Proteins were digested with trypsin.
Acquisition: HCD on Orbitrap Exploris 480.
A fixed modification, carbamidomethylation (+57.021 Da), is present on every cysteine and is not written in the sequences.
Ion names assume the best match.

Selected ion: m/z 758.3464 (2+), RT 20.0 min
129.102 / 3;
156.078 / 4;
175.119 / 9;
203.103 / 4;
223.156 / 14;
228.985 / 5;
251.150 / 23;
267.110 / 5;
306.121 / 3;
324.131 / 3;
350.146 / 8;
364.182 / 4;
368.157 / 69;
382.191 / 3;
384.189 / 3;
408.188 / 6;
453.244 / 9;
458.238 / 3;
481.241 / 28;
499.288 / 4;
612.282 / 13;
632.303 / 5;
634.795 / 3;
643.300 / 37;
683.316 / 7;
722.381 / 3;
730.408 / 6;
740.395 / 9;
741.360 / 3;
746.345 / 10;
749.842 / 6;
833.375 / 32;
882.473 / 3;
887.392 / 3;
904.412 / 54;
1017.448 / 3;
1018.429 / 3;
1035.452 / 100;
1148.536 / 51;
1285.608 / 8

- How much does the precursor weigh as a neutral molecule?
  The m/z less the proton mass (1.00728), all multiplied by 2, is 1514.678 Da.

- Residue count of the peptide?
  14 residues in total.

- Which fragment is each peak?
  y1 +R = 175.119; y4 +GPE = 458.238; y6 +SS = 632.303; y7 +N = 746.345; y8 +S = 833.375; y9 +A = 904.412; y10 +M = 1035.452; y11 +L = 1148.536; y12 +H = 1285.608; y12++ = 643.300; b3 +TEH = 368.157; b4 +L = 481.241; b5 +M = 612.282; b6 +A = 683.316; y3-NH3 = 384.189; y8-H2O++ = 408.188; y9-NH3 = 887.392; y10-H2O = 1017.448; y10-NH3 = 1018.429; y12-NH3++ = 634.795; b3-H2O = 350.146; a2 = 203.103; a4 = 453.244; internal HL-CO = 223.156; internal HL = 251.150; internal EH = 267.110; internal HLM = 382.191

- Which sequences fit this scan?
  TEHLMASNSSGPER
Match probability: 0.99
Not ruled out: none close

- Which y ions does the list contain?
  y1, y4, y6, y7, y8, y9, y10, y11 and y12.